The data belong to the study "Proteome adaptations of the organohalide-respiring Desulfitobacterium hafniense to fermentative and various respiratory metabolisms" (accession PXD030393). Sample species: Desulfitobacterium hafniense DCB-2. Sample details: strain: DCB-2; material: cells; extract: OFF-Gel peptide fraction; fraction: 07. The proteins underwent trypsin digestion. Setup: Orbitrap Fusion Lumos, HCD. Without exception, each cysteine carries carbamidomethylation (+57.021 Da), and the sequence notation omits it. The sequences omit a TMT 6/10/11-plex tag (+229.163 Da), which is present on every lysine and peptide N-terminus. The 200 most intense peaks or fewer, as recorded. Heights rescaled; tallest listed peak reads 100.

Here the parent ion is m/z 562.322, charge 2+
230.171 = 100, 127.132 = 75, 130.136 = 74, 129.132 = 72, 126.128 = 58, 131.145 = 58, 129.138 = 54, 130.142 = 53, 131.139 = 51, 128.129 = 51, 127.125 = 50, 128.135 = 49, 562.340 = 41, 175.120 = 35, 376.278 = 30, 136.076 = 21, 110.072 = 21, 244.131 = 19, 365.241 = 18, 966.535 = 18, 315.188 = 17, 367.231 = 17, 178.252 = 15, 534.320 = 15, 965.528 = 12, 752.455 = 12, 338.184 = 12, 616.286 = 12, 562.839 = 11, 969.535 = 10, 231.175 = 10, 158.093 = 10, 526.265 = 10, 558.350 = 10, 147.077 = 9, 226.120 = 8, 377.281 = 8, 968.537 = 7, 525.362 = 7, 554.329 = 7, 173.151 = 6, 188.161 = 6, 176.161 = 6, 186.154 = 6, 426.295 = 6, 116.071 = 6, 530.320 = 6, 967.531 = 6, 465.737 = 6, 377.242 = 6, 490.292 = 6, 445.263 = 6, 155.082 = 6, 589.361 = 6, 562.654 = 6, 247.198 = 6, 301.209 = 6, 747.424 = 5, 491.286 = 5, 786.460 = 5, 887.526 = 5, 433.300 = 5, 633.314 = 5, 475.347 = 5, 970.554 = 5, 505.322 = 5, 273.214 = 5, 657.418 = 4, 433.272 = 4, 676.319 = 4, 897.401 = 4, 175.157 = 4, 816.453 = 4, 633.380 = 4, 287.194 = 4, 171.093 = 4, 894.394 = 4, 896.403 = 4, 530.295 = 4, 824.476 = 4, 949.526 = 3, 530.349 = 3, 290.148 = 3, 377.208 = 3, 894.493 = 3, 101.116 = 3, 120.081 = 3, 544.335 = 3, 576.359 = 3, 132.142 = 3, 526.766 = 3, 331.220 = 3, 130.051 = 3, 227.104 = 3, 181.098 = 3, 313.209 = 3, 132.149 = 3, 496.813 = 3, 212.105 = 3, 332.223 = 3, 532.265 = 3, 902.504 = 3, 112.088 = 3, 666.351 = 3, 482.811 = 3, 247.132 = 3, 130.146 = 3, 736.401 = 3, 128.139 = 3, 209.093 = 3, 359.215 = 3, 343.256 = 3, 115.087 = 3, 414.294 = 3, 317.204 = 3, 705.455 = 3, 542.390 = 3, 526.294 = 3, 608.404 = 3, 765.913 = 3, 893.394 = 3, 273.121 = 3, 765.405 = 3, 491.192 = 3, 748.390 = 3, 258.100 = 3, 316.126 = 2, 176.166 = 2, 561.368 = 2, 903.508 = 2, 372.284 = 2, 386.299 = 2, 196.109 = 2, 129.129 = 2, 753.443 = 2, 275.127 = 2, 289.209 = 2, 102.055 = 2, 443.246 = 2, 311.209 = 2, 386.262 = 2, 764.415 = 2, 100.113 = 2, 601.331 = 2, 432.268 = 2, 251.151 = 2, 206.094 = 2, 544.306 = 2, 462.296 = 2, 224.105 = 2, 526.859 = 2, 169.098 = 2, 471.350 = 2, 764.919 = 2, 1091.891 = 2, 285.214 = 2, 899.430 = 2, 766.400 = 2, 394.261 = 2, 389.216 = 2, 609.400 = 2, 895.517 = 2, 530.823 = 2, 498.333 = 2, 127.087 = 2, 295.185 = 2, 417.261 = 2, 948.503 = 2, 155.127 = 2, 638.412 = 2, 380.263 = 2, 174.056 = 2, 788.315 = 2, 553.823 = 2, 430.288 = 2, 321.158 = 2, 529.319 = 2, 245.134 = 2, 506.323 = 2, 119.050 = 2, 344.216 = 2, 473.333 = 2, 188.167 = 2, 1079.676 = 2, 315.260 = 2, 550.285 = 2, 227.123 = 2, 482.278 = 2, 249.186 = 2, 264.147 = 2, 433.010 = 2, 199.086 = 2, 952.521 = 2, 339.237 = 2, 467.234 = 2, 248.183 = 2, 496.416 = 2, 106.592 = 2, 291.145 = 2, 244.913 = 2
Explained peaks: 175.120 (y1) | 338.184 (y2) | 736.401 (y6) | 317.204 (b1) | 445.263 (b3) | 558.350 (b4) | 657.418 (b5) | 786.460 (b6) | 949.526 (b7) | 158.093 (y1-NH3) | 321.158 (y2-NH3) | 289.209 (a1) | 530.349 (a4) | 102.055 (imm E) | 112.088 (imm R-NH3) | 136.076 (imm Y) | 230.171 (intact tag) | 126.128 (reporter) | 127.125 (reporter) | 127.132 (reporter) | 128.129 (reporter) | 128.135 (reporter) | 128.139 (reporter) | 129.129 (reporter) | 129.132 (reporter) | 129.138 (reporter) | 130.136 (reporter) | 130.142 (reporter) | 130.146 (reporter) | 131.139 (reporter) | 131.145 (reporter) | 132.142 (reporter iso1) | 132.149 (reporter iso1) | 231.175 (intact tag iso1)
Proposed sequence: SAGIVEYR - strong
Modifications: only the fixed ones
Molecular formula: C47[13C]4H83N12[15N]O15
Bonds covered: 7 of 7
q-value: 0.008
Precursor neutral mass: 1122.629 Da
Order taken from the database: none